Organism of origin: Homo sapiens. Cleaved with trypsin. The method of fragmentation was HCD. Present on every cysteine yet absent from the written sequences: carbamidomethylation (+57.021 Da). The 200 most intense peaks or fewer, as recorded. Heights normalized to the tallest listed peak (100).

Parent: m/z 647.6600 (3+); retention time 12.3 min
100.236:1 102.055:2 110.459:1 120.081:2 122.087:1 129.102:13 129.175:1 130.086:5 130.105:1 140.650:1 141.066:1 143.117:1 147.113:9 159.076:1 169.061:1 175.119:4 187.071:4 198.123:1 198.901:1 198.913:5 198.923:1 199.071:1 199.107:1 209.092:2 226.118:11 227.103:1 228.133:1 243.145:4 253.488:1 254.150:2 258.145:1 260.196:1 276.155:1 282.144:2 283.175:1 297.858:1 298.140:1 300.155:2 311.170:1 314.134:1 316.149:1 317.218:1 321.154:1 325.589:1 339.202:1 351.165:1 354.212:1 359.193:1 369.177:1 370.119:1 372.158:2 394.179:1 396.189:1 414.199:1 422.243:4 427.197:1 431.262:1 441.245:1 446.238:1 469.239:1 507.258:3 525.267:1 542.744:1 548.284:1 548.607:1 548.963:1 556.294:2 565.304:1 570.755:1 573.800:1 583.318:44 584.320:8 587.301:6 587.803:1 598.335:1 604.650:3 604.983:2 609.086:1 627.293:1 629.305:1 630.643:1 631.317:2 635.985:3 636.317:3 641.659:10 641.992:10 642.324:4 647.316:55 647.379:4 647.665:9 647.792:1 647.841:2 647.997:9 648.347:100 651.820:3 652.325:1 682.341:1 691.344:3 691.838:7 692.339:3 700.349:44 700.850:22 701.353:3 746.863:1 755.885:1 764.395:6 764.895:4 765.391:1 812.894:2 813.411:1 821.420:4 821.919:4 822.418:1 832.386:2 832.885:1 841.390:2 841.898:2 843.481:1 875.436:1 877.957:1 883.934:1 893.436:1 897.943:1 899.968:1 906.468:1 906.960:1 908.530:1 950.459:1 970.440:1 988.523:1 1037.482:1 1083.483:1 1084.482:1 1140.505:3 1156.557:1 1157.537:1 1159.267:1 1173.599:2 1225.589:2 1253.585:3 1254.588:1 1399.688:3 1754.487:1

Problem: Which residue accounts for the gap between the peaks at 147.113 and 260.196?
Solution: Observed 113.083, residue mass 113.084, matched to leucine or isoleucine (L/I).

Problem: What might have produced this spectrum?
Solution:
  EGLNKPESNEQRQNGLK	probable

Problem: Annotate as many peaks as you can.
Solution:
y1 +K: 147.113
y2 +L: 260.196
y3 +G: 317.218
y4 +N: 431.262
y7 +QRQ: 843.481
y7²⁺: 422.243
y10 +SNE: 1173.599
y10²⁺: 587.301
y11²⁺ +E: 651.820
y12 +P: 1399.688
y12²⁺: 700.349
y13²⁺ +K: 764.395
y14²⁺ +N: 821.420
y15²⁺ +L: 877.957
y16²⁺ +G: 906.468
y16³⁺: 604.650
b2 +EG: 187.071
b3 +L: 300.155
b4 +N: 414.199
b12²⁺: 691.838
b14²⁺ +QN: 812.894
b15²⁺ +G: 841.390
b16²⁺ +L: 897.943
y1-H2O: 129.102
y1-NH3: 130.086
y2-NH3²⁺: 122.087
y10-NH3: 1156.557
y12-H2O²⁺: 691.344
y13-NH3²⁺: 755.885
b2-H2O: 169.061
b3-H2O: 282.144
b4-H2O: 396.189
b5-NH3: 525.267
b6-H2O²⁺: 311.170
b13-H2O²⁺: 746.863
b15-H2O²⁺: 832.386
a1: 102.055
a2: 159.076
parent-H2O³⁺: 641.659
parent³⁺: 647.665
int. PE-CO: 199.107
int. PE-H2O: 209.092
int. PE: 227.103
int. LN: 228.133
int. NK: 243.145
int. PES: 314.134
int. NKPE: 469.239
y1-H2O+i: 130.105
y10²⁺+i: 587.803
y16³⁺+i: 604.983
parent-H2O³⁺+i: 641.992
parent-H2O³⁺+2i: 642.324
parent³⁺+i: 647.997
y11²⁺+i: 652.325
b12²⁺+i: 692.339
y12²⁺+i: 700.850
y12²⁺+2i: 701.353
y13²⁺+i: 764.895
y13²⁺+2i: 765.391
y14²⁺+i: 821.919
y14²⁺+2i: 822.418
b15-H2O²⁺+i: 832.885
b15²⁺+i: 841.898